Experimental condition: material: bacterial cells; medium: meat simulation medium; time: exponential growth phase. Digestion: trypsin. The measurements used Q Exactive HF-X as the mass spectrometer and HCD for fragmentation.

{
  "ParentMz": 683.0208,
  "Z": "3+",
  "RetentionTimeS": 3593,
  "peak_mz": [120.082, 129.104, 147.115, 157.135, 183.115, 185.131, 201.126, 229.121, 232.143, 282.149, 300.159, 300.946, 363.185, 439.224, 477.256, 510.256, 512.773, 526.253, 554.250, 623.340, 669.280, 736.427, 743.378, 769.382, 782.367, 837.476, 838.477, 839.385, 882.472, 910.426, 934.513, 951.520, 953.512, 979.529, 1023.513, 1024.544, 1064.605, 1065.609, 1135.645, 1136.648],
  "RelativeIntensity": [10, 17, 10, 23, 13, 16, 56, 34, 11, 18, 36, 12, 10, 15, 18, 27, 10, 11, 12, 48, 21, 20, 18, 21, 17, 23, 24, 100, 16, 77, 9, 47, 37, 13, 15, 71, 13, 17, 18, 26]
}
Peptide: DKPALEDLAAIAGLDDYEK
Probability correct: 99%
Close rivals: none found
Modified residues: none
Elemental formula: C90H143N21O33
Intensity explained: 62%
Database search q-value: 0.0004
Source protein: inorganic diphosphatase (C122C_0319, A0A9Q3XUY3)
Location: 159-177
Protein's organism: Leuconostoc gasicomitatum
Precursor neutral mass: 2046.041 Da
Termini: one end was not made by the enzyme
Residues the ladder does not order: D1-D7, Y17-E18
Ion assignments: y1+ 147.115 | y3+ 439.224 | y4+ 554.250 | y5+ 669.280 | y6+ 782.367 | y7+ 839.385 | y8+ 910.426 | y9+ 1023.513 | b7+ 769.382 | b8+ 882.472 | b9+ 953.512 | b9++ 477.256 | b10+ 1024.544 | b10++ 512.773 | y1-H2O+ 129.104 | int(AL-CO) 157.135 | int(AL) 185.131 | int(DL-CO) 201.126 | int(DL) 229.121 | int(DLA) 300.159